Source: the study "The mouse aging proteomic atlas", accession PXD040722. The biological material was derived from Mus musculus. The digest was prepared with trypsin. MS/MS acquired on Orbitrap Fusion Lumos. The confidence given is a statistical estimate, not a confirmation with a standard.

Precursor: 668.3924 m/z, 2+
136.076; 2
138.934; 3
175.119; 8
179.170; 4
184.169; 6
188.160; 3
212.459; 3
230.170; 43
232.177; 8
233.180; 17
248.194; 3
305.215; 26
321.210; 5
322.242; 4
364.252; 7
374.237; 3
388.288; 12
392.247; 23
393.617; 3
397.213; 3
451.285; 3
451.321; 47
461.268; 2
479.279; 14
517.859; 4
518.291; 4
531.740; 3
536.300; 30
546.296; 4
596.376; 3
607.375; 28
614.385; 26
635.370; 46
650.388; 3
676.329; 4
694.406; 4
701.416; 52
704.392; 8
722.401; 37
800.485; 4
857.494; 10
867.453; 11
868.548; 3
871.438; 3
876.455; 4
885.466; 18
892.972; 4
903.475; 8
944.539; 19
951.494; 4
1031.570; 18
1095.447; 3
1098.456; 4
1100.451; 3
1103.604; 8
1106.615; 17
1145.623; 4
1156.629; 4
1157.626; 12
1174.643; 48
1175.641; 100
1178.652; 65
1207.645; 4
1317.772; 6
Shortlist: {"[TMTpro]-SSGVSYK[TMTpro]": "99%"}
Modified residues: a TMTpro tag on the N-terminus and a TMTpro tag on K7
Formula: C47[13C]14H100N10[15N]4O18
Theoretical neutral mass: 1334.7691 Da
Source protein: Cation-independent mannose-6-phosphate receptor (Igf2r, Q07113)
Protein positions: 2336-2342
Observed mass: 1334.770 Da
Peaks accounted for: y_1 at 451.321 | y_2 at 614.385 | y_3 at 701.416 | y_4 at 800.485 | y_6 at 944.539 | b_1 at 392.247 | b_2 at 479.279 | b_3 at 536.300 | b_4 at 635.370 | b_5 at 722.401 | b_6 at 885.466 | y_2-H2O at 596.376 | b_2-H2O at 461.268 | b_3-H2O at 518.291 | b_5-H2O at 704.392 | b_6-H2O at 867.453 | a_1 at 364.252 | a_2 at 451.285 | a_4 at 607.375 | a_5 at 694.406 | imm. Y at 136.076 | cleaved tag at 305.215